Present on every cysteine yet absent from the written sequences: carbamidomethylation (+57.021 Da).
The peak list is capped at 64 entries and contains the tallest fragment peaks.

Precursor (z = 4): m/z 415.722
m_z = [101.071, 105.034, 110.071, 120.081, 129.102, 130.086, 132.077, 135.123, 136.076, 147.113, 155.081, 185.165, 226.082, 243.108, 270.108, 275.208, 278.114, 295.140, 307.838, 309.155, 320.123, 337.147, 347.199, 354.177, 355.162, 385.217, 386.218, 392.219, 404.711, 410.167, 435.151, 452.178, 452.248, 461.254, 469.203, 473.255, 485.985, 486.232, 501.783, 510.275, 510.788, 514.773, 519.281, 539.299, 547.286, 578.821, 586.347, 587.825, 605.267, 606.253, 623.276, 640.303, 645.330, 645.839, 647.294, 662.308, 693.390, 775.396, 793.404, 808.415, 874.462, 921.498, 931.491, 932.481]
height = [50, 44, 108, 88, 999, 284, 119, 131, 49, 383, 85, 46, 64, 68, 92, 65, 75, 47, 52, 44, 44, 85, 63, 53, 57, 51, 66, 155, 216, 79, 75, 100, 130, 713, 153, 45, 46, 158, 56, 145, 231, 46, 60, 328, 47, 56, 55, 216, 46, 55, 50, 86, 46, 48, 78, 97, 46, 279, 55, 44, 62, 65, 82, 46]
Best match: NQKDPGVLDRMMKK
Confidence: 99%
Competing matches: n/a
Theoretical neutral mass: 1658.8596 Da | Organism: Homo sapiens | Precursor neutral mass: 1658.859 Da | Stretches of unproven order: N1-Q2, K3-D4, R10-M12
Assigned peaks: 147.11 y1, 275.21 y2, 693.39 y5, 347.20 y5^2, 808.42 y6, 404.71 y6^2, 921.50 y7, 461.25 y7^2, 307.84 y7^3, 510.79 y8^2, 539.30 y9^2, 587.83 y10^2, 392.22 y10^3, 473.26 y12^3, 243.11 b2, 486.23 b4, 640.30 b6, 129.10 y1-H2O, 130.09 y1-NH3, 519.28 y4-H2O, 452.25 y7-H2O^2, 501.78 y8-H2O^2, 578.82 y10-H2O^2, 226.08 b2-NH3, 354.18 b3-NH3, 469.20 b4-NH3, 623.28 b6-NH3, 155.08 internal PG, 270.11 internal DPG, 385.22 internal LDR, 547.29 internal RMMK, 101.07 immonium Q

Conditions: Sample origin: Homo sapiens. Protein cleavage by trypsin. The fragments were produced by HCD.